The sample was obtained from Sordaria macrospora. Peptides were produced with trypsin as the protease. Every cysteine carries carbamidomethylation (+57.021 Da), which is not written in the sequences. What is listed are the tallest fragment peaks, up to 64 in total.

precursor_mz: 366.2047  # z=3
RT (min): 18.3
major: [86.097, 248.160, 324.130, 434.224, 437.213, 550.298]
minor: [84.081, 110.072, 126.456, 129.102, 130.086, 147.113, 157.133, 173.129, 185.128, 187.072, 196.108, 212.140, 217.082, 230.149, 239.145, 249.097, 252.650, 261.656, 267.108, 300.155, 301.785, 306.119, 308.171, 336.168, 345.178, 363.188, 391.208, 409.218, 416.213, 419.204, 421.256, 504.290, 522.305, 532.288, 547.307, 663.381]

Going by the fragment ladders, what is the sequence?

Precursor m/z = 366.2047, charge = 3+, neutral mass = 1095.592 Da.

y ladder, read from the C-terminal end, beginning with water plus a proton (19.018):
y1 147.113: +128.095 = K
y2 248.160: +101.047 = T
y3 363.188: +115.028 = D
y4 434.224: +71.036 = A
y5 547.307: +113.083 = L/I
MH+ - last y ion: 549.29 = residues not identified by this step

b series (read from the N-terminus; start 1.007, a proton):
b2 267.108: +266.101 = a gap that may be E + H (this step gives no order)
b3 324.130: +57.022 = G
b4 437.213: +113.083 = L/I
b5 550.298: +113.085 = L/I
b6 663.381: +113.083 = L/I

Combined: [gap 266.101]GLLLADTK. These steps give only the mass of each gap. Any L could be I.

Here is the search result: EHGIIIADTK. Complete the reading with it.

Gap 266.101 -> EH (266.102)
Calculated mass 1095.592 Da; observed 1095.592 Da.

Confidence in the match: 99%
Peaks accounted for: 147.113 y1 | 248.160 y2 | 363.188 y3 | 434.224 y4 | 547.307 y5 | 267.108 b2 | 324.130 b3 | 437.213 b4 | 550.298 b5 | 663.381 b6 | 129.102 y1-H2O | 130.086 y1-NH3 | 230.149 y2-H2O | 345.178 y3-H2O | 416.213 y4-H2O | 249.097 b2-H2O | 306.119 b3-H2O | 419.204 b4-H2O | 532.288 b5-H2O | 409.218 a4 | 522.305 a5 | 157.133 IA-CO internal | 185.128 IA internal | 187.072 AD internal | 217.082 DT internal | 300.155 IAD internal | 308.171 HGI internal | 421.256 HGII internal | 84.081 imm(K-NH3) | 86.097 imm(L/I) | 110.072 imm(H)